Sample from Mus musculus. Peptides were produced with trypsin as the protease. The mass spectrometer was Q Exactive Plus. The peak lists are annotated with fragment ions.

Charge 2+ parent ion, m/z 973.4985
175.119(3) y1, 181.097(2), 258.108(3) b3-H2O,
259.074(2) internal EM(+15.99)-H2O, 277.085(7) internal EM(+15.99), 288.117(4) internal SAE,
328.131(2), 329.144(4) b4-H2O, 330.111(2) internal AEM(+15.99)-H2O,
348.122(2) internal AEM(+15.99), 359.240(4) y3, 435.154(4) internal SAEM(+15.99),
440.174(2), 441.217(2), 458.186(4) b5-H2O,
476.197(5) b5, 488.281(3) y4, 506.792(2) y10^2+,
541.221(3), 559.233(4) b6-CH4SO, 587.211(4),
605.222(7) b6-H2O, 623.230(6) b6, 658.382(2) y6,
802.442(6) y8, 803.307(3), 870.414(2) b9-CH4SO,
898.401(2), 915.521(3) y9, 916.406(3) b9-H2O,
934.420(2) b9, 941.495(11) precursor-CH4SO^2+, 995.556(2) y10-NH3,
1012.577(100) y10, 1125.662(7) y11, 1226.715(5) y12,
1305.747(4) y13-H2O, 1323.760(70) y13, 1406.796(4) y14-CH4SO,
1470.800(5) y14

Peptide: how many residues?
The peptide has 19 residues.

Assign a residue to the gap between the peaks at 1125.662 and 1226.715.
That is a gap of 101.053, so it matches threonine (T) (residue mass 101.048).

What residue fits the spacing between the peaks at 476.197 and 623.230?
Observed difference: 147.033. Matching residue: methionine (M) with oxidation. Residue mass: 147.035.

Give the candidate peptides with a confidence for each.
TSSAEM(+15.99)PTIPLGSAVEAIR (prob. 0.99)

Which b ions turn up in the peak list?
b5, b6 and b9.